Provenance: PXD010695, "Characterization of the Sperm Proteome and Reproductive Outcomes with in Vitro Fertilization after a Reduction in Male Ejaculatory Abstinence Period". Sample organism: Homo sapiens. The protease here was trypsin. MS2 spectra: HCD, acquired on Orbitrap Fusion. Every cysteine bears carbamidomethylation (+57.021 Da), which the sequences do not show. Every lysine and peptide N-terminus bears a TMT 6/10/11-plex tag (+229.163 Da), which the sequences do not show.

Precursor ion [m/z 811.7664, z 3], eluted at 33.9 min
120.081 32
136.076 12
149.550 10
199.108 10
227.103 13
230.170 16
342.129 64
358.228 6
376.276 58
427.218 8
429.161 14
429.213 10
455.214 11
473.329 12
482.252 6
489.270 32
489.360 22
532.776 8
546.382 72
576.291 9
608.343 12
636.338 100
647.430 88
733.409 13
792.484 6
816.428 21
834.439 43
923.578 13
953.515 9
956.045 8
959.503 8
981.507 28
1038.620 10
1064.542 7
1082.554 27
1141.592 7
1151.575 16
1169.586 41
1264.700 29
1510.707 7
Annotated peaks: {"y1": 376.28, "y2": 489.36, "y3": 546.38, "y4": 647.43, "y6": 923.58, "y9": 1264.70, "b2": 358.23, "b3": 489.27, "b4": 636.34, "b6": 834.44, "b7": 981.51, "b8": 1082.55, "b9": 1169.59, "b12": 1510.71, "y5-H2O": 792.48, "b6-H2O": 816.43, "b8-H2O": 1064.54, "b9-H2O": 1151.58, "a4": 608.34, "a7": 953.52, "a9": 1141.59, "int PT": 199.11, "int PE": 227.10, "int PED": 342.13, "int SPED": 429.16, "int PEDL": 455.21, "imm F": 120.08, "imm Y": 136.08, "tag ion": 230.17}
Putative peptide: GAMFPTFTSPEDLYTGIK
Conf.: high, 99%
Precursor mass error: +2.9 ppm | Taxon: Homo sapiens | Precursor neutral mass: 2432.277 Da | Residues the ladder does not order: G1-A2, P5-T6, P10-D12, L13-Y14